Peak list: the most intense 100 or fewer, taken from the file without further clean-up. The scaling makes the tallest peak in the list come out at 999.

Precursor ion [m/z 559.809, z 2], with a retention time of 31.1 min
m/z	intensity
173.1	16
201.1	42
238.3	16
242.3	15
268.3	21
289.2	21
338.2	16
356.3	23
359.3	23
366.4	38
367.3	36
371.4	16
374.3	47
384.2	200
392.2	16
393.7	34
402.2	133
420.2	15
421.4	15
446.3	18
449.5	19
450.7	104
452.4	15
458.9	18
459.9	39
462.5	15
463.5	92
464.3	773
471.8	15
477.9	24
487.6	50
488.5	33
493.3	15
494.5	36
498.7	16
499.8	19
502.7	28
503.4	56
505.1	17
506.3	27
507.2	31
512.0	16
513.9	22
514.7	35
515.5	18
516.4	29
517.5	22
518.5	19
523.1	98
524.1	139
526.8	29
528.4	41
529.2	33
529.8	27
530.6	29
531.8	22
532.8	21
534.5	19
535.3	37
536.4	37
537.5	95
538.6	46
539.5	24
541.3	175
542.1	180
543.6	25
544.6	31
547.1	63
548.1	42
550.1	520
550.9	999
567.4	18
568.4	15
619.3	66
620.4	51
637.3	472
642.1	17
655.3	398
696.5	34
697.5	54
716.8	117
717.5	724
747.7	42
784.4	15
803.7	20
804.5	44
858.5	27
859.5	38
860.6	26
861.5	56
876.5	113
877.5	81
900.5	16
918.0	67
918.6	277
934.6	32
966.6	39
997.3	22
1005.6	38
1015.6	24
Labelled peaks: 550.9 prec-18(2+) | 464.3 y4 | 717.5 y7 | 637.3 b8-18 | 655.3 b8 | 918.6 y10 | 384.2 b5-18 | 402.2 b5 | 450.7 y10-18(2+) | 861.5 y9 | 503.4 y11(2+) | 374.3 a5 | 804.5 y8 | 201.1 b2 | 966.6 b11 | 1005.6 y11 | 367.3 y3 | 268.3 y2
Proposed sequence: LSGGSPGVPVDK(+6.02) (high, 99%)
Molecular formula: C42[13C]6H81N13O17; Matched intensity: 55%; Backbone bonds with an ion: 9 of 11; Protein match: Monofunctional C1-tetrahydrofolate synthase, mitochondrial (Mthfd1l, Q3V3R1); Residues: 299-310; Protein's organism: Mus musculus; Precursor neutral mass: 1117.603 Da; Residues whose order the peaks leave open: P6-V8

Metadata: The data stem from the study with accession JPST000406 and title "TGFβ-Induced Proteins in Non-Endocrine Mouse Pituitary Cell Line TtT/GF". Species of origin: Mus musculus. The sample: strain: TtT/GF; material: cultured cells; silac mix: vehicle (light) and TGFβ (heavy); fraction: fraction 11. Digested with trypsin. Analysis was carried out on LTQ Orbitrap. The fragment scans are low resolution (about ±0.5 m/z).